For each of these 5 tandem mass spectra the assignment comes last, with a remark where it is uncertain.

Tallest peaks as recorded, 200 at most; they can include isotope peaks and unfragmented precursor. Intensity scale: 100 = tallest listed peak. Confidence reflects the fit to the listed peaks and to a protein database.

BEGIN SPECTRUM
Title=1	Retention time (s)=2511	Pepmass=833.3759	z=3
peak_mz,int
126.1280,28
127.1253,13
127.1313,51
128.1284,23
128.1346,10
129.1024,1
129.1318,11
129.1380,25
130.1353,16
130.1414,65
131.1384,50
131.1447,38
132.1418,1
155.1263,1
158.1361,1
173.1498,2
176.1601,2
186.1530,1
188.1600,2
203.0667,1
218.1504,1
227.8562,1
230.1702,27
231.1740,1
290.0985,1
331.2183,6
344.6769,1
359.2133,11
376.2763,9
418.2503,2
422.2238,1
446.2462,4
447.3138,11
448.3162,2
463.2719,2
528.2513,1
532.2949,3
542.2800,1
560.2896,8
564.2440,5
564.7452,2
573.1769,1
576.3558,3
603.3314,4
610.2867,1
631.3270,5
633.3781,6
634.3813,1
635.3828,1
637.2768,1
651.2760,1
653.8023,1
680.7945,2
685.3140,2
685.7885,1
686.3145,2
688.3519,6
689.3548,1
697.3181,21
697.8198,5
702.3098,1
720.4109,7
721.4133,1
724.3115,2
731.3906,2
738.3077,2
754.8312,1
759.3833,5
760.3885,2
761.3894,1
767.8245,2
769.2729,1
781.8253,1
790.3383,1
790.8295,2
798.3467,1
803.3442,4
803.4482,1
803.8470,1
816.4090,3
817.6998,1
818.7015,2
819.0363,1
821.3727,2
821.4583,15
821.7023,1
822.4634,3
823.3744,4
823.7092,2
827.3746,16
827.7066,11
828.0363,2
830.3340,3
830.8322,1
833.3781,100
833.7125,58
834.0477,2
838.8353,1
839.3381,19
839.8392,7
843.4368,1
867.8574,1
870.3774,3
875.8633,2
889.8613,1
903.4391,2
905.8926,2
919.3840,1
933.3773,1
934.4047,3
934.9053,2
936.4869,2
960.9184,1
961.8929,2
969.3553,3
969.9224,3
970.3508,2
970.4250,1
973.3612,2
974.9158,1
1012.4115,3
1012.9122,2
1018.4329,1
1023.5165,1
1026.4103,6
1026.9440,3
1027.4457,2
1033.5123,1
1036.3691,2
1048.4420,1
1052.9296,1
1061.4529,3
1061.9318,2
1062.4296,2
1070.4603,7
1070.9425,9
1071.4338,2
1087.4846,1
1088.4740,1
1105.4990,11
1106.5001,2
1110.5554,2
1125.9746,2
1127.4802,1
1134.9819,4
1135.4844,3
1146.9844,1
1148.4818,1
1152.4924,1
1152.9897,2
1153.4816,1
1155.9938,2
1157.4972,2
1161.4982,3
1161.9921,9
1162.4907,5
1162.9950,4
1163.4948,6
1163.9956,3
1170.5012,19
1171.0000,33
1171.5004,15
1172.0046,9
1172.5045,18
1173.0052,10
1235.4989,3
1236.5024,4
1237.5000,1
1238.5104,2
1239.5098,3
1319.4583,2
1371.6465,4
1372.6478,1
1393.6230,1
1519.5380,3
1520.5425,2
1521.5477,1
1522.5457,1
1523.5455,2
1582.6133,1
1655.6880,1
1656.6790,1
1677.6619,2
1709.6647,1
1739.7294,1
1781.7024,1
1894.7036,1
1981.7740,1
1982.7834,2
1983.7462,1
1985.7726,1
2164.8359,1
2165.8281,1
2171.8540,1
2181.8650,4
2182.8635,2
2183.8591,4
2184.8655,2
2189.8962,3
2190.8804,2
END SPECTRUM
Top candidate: (+229.16)-ESNAGAGSSDSSSSSDTSGEAK(+229.16) + a sodium ion in place of a proton (+21.982 Da) (site open) 0.90
Protein: Heat shock 70 kDa protein cognate 5 (Hsc70-5, P29845) | Taxon: Drosophila melanogaster
Matched peaks: 376.2763 (y1), 447.3138 (y2), 576.3558 (y3), 633.3781 (y4), 720.4109 (y5), 821.4583 (y6), 936.4869 (y7), 1023.5165 (y8), 1110.5554 (y9), 1371.6465 (y12), 754.8312 (y13++), 798.3467 (y14++), 1739.7294 (y16), 870.3774 (y16++), 905.8926 (y17++), 934.4047 (y18++), 969.9224 (y19++), 1026.9440 (y20++), 1070.4603 (y21++), 359.2133 (b1), 446.2462 (b2), 560.2896 (b3), 631.3270 (b4), 688.3519 (b5), 759.3833 (b6), 816.4090 (b7), 903.4391 (b8), 1127.4802 (b10), 1677.6619 (b16), 803.4482 (y6-H2O), 960.9184 (y19-H2O++), 1018.4329 (y20-NH3++), 1061.4529 (y21-H2O++), 542.2800 (b3-H2O), 331.2183 (a1), 418.2503 (a2), 532.2949 (a3), 603.3314 (a4), 731.3906 (a6), 827.3746 (prec-H2O+++), 833.3781 (prec+++), 290.0985 (SSD internal), 230.1702 (tag ion), 126.1280 (tag reporter), 127.1253 (tag reporter), 127.1313 (tag reporter), 128.1284 (tag reporter), 128.1346 (tag reporter), 129.1318 (tag reporter), 129.1380 (tag reporter), 130.1353 (tag reporter), 130.1414 (tag reporter), 131.1384 (tag reporter), 131.1447 (tag reporter), 132.1418 (tag reporter isotope), 231.1740 (tag ion isotope), 448.3162 (y2 isotope), 634.3813 (y4 isotope), 635.3828 (y4 2nd isotope), 689.3548 (b5 isotope), 721.4133 (y5 isotope), 760.3885 (b6 isotope), 761.3894 (b6 2nd isotope), 822.4634 (y6 isotope), 827.7066 (prec-H2O+++ isotope), 828.0363 (prec-H2O+++ 2nd isotope), 833.7125 (prec+++ isotope), 834.0477 (prec+++ 2nd isotope), 934.9053 (y18++ isotope), 970.4250 (y19++ isotope), 1027.4457 (y20++ isotope), 1372.6478 (y12 isotope)

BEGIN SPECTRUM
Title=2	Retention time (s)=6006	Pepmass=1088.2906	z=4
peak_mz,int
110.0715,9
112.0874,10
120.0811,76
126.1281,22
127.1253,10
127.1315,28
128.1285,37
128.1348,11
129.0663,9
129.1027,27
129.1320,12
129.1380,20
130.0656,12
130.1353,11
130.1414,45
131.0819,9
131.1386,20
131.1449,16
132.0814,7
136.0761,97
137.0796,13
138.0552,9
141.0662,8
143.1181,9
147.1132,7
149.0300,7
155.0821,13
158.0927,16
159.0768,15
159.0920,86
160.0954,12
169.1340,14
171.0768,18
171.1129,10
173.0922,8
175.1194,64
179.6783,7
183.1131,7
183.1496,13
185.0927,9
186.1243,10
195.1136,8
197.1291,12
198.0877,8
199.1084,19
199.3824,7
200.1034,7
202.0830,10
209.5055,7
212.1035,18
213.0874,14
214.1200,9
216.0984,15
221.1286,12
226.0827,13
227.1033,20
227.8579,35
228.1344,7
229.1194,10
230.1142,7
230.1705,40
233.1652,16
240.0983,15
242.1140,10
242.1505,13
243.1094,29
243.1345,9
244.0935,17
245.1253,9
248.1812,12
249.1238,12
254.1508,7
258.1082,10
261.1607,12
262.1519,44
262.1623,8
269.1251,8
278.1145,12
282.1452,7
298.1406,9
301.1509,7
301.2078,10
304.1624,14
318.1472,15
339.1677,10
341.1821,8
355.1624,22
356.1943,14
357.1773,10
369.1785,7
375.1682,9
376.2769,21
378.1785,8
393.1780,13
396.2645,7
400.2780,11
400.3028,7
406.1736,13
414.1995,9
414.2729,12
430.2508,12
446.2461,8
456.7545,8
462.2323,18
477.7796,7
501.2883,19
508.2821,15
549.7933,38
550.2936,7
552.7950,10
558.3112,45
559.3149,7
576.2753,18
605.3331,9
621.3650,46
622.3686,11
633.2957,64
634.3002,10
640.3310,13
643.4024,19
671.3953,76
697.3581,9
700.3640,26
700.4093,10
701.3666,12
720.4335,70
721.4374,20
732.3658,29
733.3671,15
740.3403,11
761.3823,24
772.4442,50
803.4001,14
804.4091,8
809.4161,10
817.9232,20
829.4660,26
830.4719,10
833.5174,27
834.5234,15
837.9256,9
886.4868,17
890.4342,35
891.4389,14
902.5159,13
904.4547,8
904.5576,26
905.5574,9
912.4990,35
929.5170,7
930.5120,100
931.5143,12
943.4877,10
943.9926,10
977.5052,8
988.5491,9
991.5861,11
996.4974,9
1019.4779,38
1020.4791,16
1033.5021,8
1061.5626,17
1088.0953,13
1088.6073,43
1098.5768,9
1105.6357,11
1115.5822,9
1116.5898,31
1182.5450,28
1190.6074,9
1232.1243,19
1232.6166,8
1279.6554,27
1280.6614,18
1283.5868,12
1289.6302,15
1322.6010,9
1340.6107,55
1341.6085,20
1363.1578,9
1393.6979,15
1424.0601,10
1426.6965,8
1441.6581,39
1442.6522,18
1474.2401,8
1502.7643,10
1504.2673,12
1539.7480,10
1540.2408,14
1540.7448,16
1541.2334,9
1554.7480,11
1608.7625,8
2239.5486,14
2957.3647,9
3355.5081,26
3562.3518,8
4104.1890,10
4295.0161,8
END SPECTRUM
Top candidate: (+229.16)-FMLVLASNTPEQFDYAINDRLDEM(+15.99)VEFTLPGLEER as its M+2 isotope 0.85; or another sequence or form 0.15
Molecular formula: C191[13C]4H300N45[15N]O62S2 | Cleavages seen: 12 of 34 | Protein: ATPase family AAA domain-containing protein 3A homolog (bor, Q9VEX6) | Taxon: Drosophila melanogaster
Matched peaks: 175.1194 (y1), 304.1624 (y2), 700.3640 (y6), 1061.5626 (y9), 1190.6074 (y10), 508.2821 (b2), 621.3650 (b3), 720.4335 (b4), 833.5174 (b5), 904.5576 (b6), 991.5861 (b7), 1105.6357 (b8), 158.0927 (y1-NH3), 355.1624 (PEQ internal), 414.1995 (AIND internal), 462.2323 (YAIN internal), 112.0874 (immonium R-NH3), 120.0811 (immonium F), 136.0761 (immonium Y), 230.1705 (tag ion), 126.1281 (tag reporter), 127.1253 (tag reporter), 127.1315 (tag reporter), 128.1285 (tag reporter), 128.1348 (tag reporter), 129.1320 (tag reporter), 129.1380 (tag reporter), 130.1353 (tag reporter), 130.1414 (tag reporter), 131.1386 (tag reporter), 131.1449 (tag reporter), 137.0796 (immonium Y isotope), 622.3686 (b3 isotope), 701.3666 (y6 isotope), 721.4374 (b4 isotope), 834.5234 (b5 isotope), 905.5574 (b6 isotope)

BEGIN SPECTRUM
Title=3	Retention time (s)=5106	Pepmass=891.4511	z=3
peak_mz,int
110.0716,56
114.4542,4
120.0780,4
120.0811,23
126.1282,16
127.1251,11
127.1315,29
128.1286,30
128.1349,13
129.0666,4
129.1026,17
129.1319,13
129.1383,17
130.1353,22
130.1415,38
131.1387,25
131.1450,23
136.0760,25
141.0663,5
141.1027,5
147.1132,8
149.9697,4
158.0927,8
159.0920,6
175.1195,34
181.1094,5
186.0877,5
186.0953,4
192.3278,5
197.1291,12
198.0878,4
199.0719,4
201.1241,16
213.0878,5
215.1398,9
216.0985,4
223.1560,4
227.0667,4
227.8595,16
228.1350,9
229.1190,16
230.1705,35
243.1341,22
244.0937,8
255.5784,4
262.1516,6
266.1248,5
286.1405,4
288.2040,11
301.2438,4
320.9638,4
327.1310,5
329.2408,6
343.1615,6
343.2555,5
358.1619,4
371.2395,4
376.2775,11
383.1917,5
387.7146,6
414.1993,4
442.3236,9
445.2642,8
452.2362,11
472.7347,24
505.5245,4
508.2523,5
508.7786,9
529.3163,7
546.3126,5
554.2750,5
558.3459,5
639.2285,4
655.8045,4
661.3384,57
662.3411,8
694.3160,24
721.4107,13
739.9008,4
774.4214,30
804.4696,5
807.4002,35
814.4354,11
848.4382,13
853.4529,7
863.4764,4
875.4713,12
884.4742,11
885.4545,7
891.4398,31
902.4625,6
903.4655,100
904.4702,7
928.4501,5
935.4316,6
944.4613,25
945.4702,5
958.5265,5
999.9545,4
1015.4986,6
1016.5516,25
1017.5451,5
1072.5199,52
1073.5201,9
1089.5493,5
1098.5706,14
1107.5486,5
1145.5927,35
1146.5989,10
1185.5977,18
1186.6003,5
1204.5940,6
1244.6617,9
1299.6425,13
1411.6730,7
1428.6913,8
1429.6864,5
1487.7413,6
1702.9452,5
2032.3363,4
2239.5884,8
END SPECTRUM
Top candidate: (+229.16)-SQTDLELEVENLGAHLN(-17.03)AYTSR 0.70; or another sequence or form 0.30
Matched peaks: 175.1195 (y1), 262.1516 (y2), 694.3160 (y6), 807.4002 (y7), 944.4613 (y8), 472.7347 (y8++), 1015.4986 (y9), 508.2523 (y9++), 1072.5199 (y10), 1185.5977 (y11), 1299.6425 (y12), 1428.6913 (y13), 885.4545 (y16++), 445.2642 (b2), 546.3126 (b3), 661.3384 (b4), 774.4214 (b5), 903.4655 (b6), 1016.5516 (b7), 1145.5927 (b8), 1244.6617 (b9), 1487.7413 (b11), 158.0927 (y1-NH3), 1411.6730 (y13-NH3), 875.4713 (a6), 129.0666 (GA internal), 201.1241 (DL-CO internal), 215.1398 (LE-CO internal), 216.0985 (EN-CO internal), 228.1350 (NL internal), 229.1190 (DL internal), 243.1341 (LE internal), 244.0937 (EN internal), 266.1248 (GAH internal), 343.1615 (VEN internal), 358.1619 (DLE internal), 414.1993 (ENLG internal), 110.0716 (immonium H), 136.0760 (immonium Y), 230.1705 (tag ion), 126.1282 (tag reporter), 127.1251 (tag reporter), 127.1315 (tag reporter), 128.1286 (tag reporter), 128.1349 (tag reporter), 129.1319 (tag reporter), 129.1383 (tag reporter), 130.1353 (tag reporter), 130.1415 (tag reporter), 131.1387 (tag reporter), 131.1450 (tag reporter), 662.3411 (b4 isotope), 904.4702 (b6 isotope), 945.4702 (y8 isotope), 1073.5201 (y10 isotope), 1146.5989 (b8 isotope), 1186.6003 (y11 isotope), 1429.6864 (y13 isotope)

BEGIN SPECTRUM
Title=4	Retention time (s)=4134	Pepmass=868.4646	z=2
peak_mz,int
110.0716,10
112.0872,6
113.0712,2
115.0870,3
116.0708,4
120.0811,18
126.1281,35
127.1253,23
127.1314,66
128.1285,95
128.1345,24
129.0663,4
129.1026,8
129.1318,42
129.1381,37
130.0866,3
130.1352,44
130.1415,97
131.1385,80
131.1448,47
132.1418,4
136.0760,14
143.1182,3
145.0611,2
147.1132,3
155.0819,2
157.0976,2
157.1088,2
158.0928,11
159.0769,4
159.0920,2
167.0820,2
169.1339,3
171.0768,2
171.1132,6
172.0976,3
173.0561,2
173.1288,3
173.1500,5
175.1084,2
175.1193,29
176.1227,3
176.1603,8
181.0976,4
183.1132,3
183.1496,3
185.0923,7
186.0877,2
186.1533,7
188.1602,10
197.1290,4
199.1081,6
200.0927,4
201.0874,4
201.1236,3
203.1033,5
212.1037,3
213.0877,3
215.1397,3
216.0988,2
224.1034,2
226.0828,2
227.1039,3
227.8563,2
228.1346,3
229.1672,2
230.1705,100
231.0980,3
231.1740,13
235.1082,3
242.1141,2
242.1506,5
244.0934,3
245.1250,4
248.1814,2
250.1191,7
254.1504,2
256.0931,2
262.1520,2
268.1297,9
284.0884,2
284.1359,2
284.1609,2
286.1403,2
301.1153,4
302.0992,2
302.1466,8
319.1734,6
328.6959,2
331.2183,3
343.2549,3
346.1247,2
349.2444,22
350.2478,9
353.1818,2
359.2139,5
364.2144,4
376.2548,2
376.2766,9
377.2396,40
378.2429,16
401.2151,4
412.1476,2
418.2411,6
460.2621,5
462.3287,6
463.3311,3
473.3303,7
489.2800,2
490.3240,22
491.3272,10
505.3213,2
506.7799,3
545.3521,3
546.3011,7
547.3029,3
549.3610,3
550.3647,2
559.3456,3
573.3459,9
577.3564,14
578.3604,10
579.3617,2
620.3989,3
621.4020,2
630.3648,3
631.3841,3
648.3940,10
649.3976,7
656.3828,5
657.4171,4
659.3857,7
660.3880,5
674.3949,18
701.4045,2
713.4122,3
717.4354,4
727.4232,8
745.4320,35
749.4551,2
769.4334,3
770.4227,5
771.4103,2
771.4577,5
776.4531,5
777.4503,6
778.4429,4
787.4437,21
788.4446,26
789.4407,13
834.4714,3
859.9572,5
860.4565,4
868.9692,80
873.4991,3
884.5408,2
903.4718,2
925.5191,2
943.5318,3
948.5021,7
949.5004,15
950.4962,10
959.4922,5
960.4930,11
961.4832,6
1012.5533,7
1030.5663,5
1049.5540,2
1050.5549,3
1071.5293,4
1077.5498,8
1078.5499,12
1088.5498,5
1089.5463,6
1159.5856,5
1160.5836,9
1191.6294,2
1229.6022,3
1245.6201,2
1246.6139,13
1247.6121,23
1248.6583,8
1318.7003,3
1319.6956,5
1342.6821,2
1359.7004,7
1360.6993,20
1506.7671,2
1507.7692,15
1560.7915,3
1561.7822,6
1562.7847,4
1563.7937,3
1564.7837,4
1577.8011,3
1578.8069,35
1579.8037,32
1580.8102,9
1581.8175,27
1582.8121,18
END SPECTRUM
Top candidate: (+229.16)-FLSAQ(+0.98)GDQLGAVGSR 0.95
Molecular formula: C72[13C]4H123N20[15N]O25 | Precursor error: +2.5 ppm | Cleavages seen: 13 of 14 | Protein: GM14617p (Mccc1, Q9V9T5) | Taxon: Drosophila melanogaster
Matched peaks: 175.1193 (y1), 262.1520 (y2), 319.1734 (y3), 418.2411 (y4), 489.2800 (y5), 546.3011 (y6), 659.3857 (y7), 787.4437 (y8), 959.4922 (y10), 1246.6139 (y13), 1359.7004 (y14), 377.2396 (b1), 490.3240 (b2), 577.3564 (b3), 648.3940 (b4), 1077.5498 (b8), 1318.7003 (b11), 157.1088 (y1-H2O), 158.0928 (y1-NH3), 245.1250 (y2-NH3), 302.1466 (y3-NH3), 401.2151 (y4-NH3), 769.4334 (y8-H2O), 770.4227 (y8-NH3), 559.3456 (b3-H2O), 349.2444 (a1), 462.3287 (a2), 549.3610 (a3), 620.3989 (a4), 1049.5540 (a8), 859.9572 (prec-NH3++), 228.1346 (GAV internal), 242.1506 (LGA internal), 301.1153 (GDQ internal), 302.0992 (Q(+0.98)GD internal), 112.0872 (immonium R-NH3), 120.0811 (immonium F), 230.1705 (tag ion), 126.1281 (tag reporter), 127.1253 (tag reporter), 127.1314 (tag reporter), 128.1285 (tag reporter), 128.1345 (tag reporter), 129.1318 (tag reporter), 129.1381 (tag reporter), 130.1352 (tag reporter), 130.1415 (tag reporter), 131.1385 (tag reporter), 131.1448 (tag reporter), 132.1418 (tag reporter isotope), 176.1227 (y1 isotope), 231.1740 (tag ion isotope), 350.2478 (a1 isotope), 378.2429 (b1 isotope), 463.3311 (a2 isotope), 491.3272 (b2 isotope), 547.3029 (y6 isotope), 550.3647 (a3 isotope), 578.3604 (b3 isotope), 579.3617 (b3 2nd isotope), 649.3976 (b4 isotope), 660.3880 (y7 isotope), 860.4565 (prec-NH3++ isotope)

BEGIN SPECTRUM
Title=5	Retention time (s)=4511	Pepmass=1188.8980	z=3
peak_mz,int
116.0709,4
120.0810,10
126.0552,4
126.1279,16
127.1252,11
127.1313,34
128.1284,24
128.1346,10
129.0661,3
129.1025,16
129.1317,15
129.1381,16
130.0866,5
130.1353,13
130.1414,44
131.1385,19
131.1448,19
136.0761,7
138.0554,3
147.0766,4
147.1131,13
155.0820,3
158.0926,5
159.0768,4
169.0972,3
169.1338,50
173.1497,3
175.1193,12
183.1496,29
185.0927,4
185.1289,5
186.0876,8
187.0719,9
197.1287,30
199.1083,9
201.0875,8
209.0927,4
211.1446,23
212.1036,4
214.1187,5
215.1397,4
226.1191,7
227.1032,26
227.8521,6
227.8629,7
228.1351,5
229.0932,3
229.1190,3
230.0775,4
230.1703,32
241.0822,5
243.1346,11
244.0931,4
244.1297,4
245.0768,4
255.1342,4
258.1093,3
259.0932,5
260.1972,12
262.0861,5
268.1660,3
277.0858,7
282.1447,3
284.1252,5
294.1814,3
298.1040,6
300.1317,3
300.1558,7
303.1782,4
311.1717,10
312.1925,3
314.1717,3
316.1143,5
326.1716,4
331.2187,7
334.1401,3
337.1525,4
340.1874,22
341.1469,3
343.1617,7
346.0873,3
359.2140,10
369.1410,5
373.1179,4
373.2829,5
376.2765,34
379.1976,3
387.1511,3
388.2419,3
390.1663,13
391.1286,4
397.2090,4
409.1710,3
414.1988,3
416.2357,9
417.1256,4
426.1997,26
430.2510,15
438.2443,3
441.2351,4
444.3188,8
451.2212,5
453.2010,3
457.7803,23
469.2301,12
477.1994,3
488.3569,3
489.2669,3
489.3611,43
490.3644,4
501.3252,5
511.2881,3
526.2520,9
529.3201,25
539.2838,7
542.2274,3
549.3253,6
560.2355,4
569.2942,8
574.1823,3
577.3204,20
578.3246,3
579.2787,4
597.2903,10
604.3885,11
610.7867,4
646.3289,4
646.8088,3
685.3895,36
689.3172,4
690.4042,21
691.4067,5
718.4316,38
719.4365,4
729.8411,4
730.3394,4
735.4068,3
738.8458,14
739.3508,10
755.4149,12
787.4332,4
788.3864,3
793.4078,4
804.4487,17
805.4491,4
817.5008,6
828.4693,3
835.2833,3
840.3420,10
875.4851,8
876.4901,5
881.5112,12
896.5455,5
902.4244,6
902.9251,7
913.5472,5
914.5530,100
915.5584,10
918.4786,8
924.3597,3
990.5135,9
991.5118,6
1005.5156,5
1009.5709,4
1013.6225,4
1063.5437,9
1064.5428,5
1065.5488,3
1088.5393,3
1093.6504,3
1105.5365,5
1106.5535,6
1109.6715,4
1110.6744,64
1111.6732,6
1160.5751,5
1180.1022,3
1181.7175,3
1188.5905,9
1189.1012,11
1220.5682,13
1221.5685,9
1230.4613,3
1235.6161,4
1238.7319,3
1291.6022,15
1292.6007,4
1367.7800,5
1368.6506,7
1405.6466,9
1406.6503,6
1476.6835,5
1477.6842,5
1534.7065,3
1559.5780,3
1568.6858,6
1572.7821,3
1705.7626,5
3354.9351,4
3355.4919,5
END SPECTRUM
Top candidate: DALPEYSTFDENM(+15.99)EAEPLEEGAPVPVNDIK(+229.16) 0.80; or DALPEYSTFDENMEAEP(+15.99)LEEGAPVPVNDIK(+229.16) 0.05
Protein: Large ribosomal subunit protein bL19m (mRpL19, Q9VHN6) | Taxon: Drosophila melanogaster
Matched peaks for the first candidate: 376.2765 (y1), 489.3611 (y2), 604.3885 (y3), 718.4316 (y4), 817.5008 (y5), 914.5530 (y6), 457.7803 (y6++), 1013.6225 (y7), 1110.6744 (y8), 1181.7175 (y9), 1238.7319 (y10), 1367.7800 (y11), 187.0719 (b2), 300.1558 (b3), 397.2090 (b4), 526.2520 (b5), 689.3172 (b6), 294.1814 (y3-NH3++), 896.5455 (y6-H2O), 1093.6504 (y8-NH3), 282.1447 (b3-H2O), 379.1976 (b4-H2O), 159.0768 (a2), 226.1191 (GAP internal), 258.1093 (EGA internal), 268.1660 (APV internal), 298.1040 (EEG-H2O internal), 311.1717 (PVN internal), 316.1143 (EEG internal), 340.1874 (LPE internal), 343.1617 (NDI internal), 373.1179 (ENM(+15.99)-H2O internal), 387.1511 (EEGA internal), 390.1663 (PEY internal), 391.1286 (ENM(+15.99) internal), 426.1997 (PVND internal), 469.2301 (EPLE internal), 477.1994 (PEYS internal), 539.2838 (PVNDI internal), 597.2903 (PLEEGA internal), 120.0810 (immonium F), 136.0761 (immonium Y), 230.1703 (tag ion), 126.1279 (tag reporter), 127.1252 (tag reporter), 127.1313 (tag reporter), 128.1284 (tag reporter), 128.1346 (tag reporter), 129.1317 (tag reporter), 129.1381 (tag reporter), 130.1353 (tag reporter), 130.1414 (tag reporter), 131.1385 (tag reporter), 131.1448 (tag reporter), 490.3644 (y2 isotope), 719.4365 (y4 isotope), 915.5584 (y6 isotope), 1111.6732 (y8 isotope)

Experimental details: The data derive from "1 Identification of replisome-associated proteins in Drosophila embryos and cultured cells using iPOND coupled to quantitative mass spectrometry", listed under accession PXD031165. The sample derives from Drosophila melanogaster. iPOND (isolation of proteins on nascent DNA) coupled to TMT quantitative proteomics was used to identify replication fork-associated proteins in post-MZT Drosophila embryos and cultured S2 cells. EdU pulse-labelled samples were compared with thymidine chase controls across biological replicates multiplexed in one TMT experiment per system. Recorded for this sample: extract: iPOND streptavidin pull-down of EdU-labelled nascent chromatin; multiplexed conditions: EdU pulse and thymidine chase replicates. The proteins underwent trypsin digestion. Fragmentation = HCD.